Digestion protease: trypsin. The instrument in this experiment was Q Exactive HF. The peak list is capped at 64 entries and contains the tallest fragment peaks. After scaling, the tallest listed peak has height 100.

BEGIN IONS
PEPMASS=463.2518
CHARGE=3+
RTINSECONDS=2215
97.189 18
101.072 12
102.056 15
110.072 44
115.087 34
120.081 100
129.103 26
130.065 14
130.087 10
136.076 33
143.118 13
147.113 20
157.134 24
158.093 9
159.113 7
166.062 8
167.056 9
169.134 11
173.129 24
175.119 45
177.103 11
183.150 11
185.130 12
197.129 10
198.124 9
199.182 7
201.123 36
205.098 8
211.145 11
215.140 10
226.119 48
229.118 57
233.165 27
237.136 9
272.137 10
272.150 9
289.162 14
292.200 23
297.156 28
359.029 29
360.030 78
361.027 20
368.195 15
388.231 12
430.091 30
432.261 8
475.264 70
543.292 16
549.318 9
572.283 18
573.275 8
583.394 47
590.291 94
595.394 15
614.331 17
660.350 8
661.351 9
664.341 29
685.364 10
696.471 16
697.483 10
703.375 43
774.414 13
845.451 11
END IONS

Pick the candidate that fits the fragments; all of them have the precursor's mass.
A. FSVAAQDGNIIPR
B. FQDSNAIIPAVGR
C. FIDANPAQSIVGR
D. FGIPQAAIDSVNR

Best fit: D

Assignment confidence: 99%
Explained peaks: 175.119 y1 +R, 289.162 y2 +N, 388.231 y3 +V, 475.264 y4 +S, 590.291 y5 +D, 703.375 y6 +I, 774.414 y7 +A, 845.451 y8 +A, 205.098 b2 +FG, 543.292 b5 +IPQ, 614.331 b6 +A, 685.364 b7 +A, 158.093 y1-NH3, 272.137 y2-NH3, 572.283 y5-H2O, 177.103 a2, 297.156 PQA internal, 368.195 PQAA internal, 101.072 imm. Q, 120.081 imm. F